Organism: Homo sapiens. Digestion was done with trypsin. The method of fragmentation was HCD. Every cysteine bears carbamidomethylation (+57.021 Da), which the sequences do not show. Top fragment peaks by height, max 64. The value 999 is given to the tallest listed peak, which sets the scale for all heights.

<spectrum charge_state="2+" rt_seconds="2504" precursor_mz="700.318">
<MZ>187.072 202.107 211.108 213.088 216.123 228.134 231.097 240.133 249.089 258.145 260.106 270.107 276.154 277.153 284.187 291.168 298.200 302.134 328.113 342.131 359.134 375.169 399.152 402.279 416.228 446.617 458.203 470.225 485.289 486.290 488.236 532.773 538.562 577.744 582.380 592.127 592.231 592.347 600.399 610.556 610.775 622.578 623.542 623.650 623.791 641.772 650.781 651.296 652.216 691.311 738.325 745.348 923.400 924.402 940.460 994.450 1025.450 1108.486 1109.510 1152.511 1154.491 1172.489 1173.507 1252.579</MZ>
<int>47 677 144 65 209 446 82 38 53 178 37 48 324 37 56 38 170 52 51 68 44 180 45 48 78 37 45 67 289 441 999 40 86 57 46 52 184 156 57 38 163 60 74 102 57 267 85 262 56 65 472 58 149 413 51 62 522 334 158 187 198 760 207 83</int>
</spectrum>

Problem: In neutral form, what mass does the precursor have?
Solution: 1398.621 Da, from (m/z − 1.00728) × 2.

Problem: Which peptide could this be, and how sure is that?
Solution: VQM[+15.9949]TWSYPDEK (very strong, 99%)

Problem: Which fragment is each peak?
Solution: 276.154 y2 +EK, 488.236 y4 +PD, 651.296 y5 +Y, 738.325 y6 +S, 924.402 y7 +W, 1025.450 y8 +T, 1172.489 y9 +M[+15.9949], 650.781 y10(2+) +Q, 228.134 b2 +VQ, 375.169 b3 +M[+15.9949], 258.145 y2-H2O, 470.225 y4-H2O, 1108.486 y9-CH4SO, 1154.491 y9-H2O, 577.744 y9-H2O(2+), 641.772 y10-H2O(2+), 211.108 b2-NH3, 458.203 b4-H2O, 691.311 prec-H2O(2+), 213.088 int. PD, 249.089 int. M[+15.9949]T, 342.131 int. PDE

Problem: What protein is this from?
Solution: Vascular endothelial growth factor receptor 1 (FLT1, P17948), residues 262 to 272.

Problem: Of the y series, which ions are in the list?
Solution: y2, y4, y5, y6, y7, y8, y9 and y10.